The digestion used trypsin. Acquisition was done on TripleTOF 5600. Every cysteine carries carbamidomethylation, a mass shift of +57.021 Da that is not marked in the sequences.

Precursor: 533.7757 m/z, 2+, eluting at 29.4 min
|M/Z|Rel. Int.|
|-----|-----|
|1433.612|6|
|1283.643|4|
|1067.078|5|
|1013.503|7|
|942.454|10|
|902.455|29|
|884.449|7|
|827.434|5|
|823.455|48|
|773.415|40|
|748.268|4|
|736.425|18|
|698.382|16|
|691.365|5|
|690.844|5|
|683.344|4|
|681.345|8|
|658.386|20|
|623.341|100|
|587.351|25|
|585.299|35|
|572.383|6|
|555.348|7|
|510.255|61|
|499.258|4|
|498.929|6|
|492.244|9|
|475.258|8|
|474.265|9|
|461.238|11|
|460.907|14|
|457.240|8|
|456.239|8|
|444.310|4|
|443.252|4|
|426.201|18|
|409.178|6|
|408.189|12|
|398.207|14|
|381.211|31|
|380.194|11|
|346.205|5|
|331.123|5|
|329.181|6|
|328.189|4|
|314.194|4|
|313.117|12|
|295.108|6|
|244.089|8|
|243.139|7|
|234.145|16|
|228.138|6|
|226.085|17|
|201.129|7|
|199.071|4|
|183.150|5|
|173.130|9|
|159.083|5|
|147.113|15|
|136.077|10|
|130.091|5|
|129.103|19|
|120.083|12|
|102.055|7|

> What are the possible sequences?
ENSLLEFSK 0.99

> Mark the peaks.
{"147.113": "y(1)", "234.145": "y(2)", "381.211": "y(3)", "510.255": "y(4)", "623.341": "y(5)", "736.425": "y(6)", "823.455": "y(7)", "244.089": "b(2)", "331.123": "b(3)", "129.103": "y(1)-18", "492.244": "y(4)-18", "226.085": "b(2)-18", "313.117": "b(3)-18", "426.201": "b(4)-18", "102.055": "a(1)", "443.252": "internal SLLE", "120.083": "imm(F)"}

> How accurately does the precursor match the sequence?
The m/z should be 533.7744 in theory, so the error is +2.4 ppm.